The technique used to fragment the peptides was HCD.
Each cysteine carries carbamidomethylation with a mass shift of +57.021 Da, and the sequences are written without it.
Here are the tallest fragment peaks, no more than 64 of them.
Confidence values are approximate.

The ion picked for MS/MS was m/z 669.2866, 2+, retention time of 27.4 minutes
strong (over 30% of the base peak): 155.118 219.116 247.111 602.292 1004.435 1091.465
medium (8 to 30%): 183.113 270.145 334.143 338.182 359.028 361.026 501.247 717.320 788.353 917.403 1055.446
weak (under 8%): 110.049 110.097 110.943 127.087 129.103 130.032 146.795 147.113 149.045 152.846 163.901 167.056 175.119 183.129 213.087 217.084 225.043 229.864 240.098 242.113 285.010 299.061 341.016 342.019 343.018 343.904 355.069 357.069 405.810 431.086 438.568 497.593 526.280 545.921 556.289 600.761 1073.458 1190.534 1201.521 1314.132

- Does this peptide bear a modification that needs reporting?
  Yes (oxidation on M1).

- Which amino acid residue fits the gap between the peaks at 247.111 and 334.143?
  Here the gap is 87.032, a match for serine (S) with its residue mass of 87.032.

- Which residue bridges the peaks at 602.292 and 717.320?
  The spacing comes out at 115.028. That corresponds to aspartate (D), residue mass 115.027.

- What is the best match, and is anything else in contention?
  M[Oxidation]VSSEADTYYR
Probability: 0.99

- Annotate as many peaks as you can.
  y1+ = 175.119, b2-CH4SO+ = 183.113, internal-SE = 217.084, a2+ = 219.116, b2+ = 247.111, b3-CH4SO+ = 270.145, b3+ = 334.143, y2+ = 338.182, y3+ = 501.247, y4+ = 602.292, y5+ = 717.320, y6+ = 788.353, y7+ = 917.403, y8+ = 1004.435, y9-H2O+ = 1073.458, y9+ = 1091.465, y10+ = 1190.534